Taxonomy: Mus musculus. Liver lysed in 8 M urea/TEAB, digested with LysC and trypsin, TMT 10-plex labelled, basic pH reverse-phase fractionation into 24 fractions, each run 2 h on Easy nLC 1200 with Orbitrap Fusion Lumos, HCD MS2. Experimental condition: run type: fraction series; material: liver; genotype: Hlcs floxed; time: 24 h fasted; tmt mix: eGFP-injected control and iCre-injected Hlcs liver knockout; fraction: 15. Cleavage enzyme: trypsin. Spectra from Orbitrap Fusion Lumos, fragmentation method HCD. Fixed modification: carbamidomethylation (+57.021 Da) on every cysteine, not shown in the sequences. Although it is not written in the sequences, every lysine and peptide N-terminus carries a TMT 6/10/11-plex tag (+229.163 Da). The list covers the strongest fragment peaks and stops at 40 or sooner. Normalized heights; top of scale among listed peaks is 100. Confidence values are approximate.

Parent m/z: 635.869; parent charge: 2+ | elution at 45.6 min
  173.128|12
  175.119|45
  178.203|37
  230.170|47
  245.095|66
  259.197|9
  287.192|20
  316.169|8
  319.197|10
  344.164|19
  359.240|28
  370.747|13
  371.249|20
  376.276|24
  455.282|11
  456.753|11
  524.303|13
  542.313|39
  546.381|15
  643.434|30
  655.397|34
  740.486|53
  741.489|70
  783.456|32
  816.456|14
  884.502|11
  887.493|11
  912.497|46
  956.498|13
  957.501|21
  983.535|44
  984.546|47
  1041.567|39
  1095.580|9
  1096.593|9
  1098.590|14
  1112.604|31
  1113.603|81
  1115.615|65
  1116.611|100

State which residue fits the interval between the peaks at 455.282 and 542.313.
The gap amounts to 87.031; the matching residue is serine (S) at residue mass 87.032.

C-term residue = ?
R, arginine.

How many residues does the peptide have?
Number of residues: 10.

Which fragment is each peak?
984.546 [y9] | 230.170 [cleaved tag] | 912.497 [b7] | 175.119 [y1] | 983.535 [b8] | 542.313 [b4] | 655.397 [b5] | 783.456 [b6] | 359.240 [y3] | 287.192 [b1] | 816.456 [y7] | 524.303 [b4-H2O] | 887.493 [y8] | 455.282 [b3] | 884.502 [a7] | 259.197 [a1]

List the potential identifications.
GPASLQEAIR
ID confidence: 99%